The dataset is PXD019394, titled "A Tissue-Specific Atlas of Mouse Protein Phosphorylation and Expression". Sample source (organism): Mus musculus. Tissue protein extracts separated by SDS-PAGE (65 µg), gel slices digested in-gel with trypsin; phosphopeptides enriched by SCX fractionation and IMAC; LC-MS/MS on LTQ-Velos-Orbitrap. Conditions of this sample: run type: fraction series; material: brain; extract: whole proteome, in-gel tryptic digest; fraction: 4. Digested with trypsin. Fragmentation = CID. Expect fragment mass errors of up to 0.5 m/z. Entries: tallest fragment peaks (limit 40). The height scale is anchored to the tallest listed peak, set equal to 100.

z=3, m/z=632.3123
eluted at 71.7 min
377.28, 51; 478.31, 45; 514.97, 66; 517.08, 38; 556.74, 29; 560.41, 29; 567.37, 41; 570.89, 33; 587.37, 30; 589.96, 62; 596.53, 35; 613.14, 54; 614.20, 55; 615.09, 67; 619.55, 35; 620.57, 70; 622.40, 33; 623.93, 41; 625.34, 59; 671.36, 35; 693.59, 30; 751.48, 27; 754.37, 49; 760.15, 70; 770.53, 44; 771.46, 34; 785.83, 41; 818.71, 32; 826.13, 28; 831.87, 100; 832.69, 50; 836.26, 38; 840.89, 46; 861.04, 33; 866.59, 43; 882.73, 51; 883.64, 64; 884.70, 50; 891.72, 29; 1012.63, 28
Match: TLADVNGVIEEEFTMAR, 0.99
Mods: none
Error: +0.4 ppm
Share of listed intensity explained: 32%
Cleavages seen: 8 of 16
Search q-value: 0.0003
Residues the ladder does not order: T1-L2, A3-G7, I9-E11, M15-A16
Interpreted peaks:
377.28, 51 [y(3)]; 478.31, 45 [y(4)]; 514.97, 66 [?]; 517.08, 38 [?]; 556.74, 29 [?]; 560.41, 29 [?]; 567.37, 41 [?]; 570.89, 33 [?]; 587.37, 30 [?]; 589.96, 62 [?]; 596.53, 35 [?]; 613.14, 54 [y(10) 2+]; 614.20, 55 [?]; 615.09, 67 [?]; 619.55, 35 [?]; 620.57, 70 [?]; 622.40, 33 [?]; 623.93, 41 [?]; 625.34, 59 [y(5)]; 671.36, 35 [b(7)]; 693.59, 30 [?]; 751.48, 27 [?]; 754.37, 49 [y(6)]; 760.15, 70 [b(14) 2+]; 770.53, 44 [b(8)]; 771.46, 34 [?]; 785.83, 41 [?]; 818.71, 32 [?]; 826.13, 28 [?]; 831.87, 100 [?]; 832.69, 50 [?]; 836.26, 38 [?]; 840.89, 46 [y(15) 2+]; 861.04, 33 [b(16) 2+]; 866.59, 43 [?]; 882.73, 51 [?]; 883.64, 64 [b(9) or y(7)]; 884.70, 50 [?]; 891.72, 29 [?]; 1012.63, 28 [b(10) or y(8)]